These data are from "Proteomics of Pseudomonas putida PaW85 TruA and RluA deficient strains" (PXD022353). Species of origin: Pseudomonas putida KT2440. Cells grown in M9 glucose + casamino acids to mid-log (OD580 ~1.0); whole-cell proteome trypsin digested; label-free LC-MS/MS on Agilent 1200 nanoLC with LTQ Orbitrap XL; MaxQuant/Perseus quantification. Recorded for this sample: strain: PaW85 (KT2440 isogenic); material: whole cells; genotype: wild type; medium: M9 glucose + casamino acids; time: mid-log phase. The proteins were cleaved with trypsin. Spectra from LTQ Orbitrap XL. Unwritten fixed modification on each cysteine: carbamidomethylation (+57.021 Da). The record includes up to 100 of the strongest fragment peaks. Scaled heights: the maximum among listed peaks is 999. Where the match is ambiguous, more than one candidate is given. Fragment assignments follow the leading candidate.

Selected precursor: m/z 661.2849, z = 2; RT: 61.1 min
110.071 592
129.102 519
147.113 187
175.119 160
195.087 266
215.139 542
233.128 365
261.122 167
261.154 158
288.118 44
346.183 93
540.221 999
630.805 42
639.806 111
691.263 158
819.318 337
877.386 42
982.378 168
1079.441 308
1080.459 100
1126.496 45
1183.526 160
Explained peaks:
y1 +R	175.119
y3 +GN	346.183
y6 +DDD	691.263
y7 +Q	819.318
y8 +Y	982.378
y9 +P	1079.441
y9^2	540.221
a2	215.139
internal PY-28	233.128
internal PY	261.122
Matches:
* EIPYQDDDGNR | 99%
PTMs: none; Error: -2.3 ppm; Explained intensity: 59%; Protein: Dienelactone hydrolase family protein (PP_1184, Q88NM3); Protein positions: 26-36; Species: Pseudomonas putida; Measured neutral mass: 1320.555 Da; Residues whose order the peaks leave open: E1-I2, G9-N10